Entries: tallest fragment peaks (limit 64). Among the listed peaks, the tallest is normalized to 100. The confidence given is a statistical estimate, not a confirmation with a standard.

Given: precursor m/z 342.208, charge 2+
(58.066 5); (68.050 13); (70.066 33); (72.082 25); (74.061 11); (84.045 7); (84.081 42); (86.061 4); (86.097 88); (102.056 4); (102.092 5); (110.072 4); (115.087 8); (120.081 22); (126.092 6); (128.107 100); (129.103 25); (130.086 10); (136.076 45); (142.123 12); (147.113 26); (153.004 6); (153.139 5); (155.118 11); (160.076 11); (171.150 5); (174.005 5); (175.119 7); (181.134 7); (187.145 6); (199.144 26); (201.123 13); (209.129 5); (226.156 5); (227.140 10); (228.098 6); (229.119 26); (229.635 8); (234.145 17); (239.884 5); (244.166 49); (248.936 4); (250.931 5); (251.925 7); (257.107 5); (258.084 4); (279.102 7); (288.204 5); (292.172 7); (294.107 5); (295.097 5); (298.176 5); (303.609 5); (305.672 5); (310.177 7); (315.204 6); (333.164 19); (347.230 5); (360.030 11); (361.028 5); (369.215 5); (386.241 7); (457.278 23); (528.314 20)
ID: [+42.0106]-LAAAAPK (good, 85%)
Elemental formula: C31H54N8O9 | Calculated monoisotopic mass: 682.4014 Da | Share of listed intensity explained: 53% | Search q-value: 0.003 | Taxon: Pristionchus pacificus | Residues the ladder does not order: none
Fragment matches: 70.066 [immonium P]; 84.081 [immonium K-17]; 86.097 [immonium L/I]; 128.107 [a1]; 129.103 [y1-18]; 130.086 [y1-17]; 147.113 [y1]; 199.144 [a2]; 209.129 [b2-18]; 226.156 [y2-18]; 227.140 [b2]; 244.166 [y2]; 298.176 [b3]; 315.204 [y3]; 369.215 [b4]; 386.241 [y4]; 457.278 [y5]; 528.314 [y6]

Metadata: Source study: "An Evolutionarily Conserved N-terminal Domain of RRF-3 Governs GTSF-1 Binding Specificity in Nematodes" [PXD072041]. The study's record names Caenorhabditis briggsae and Pristionchus pacificus. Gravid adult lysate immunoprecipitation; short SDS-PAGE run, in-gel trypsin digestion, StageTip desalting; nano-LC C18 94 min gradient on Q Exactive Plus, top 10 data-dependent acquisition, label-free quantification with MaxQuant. Digestion was done with trypsin. The instrument in this experiment was Q Exactive Plus; ions were fragmented by HCD.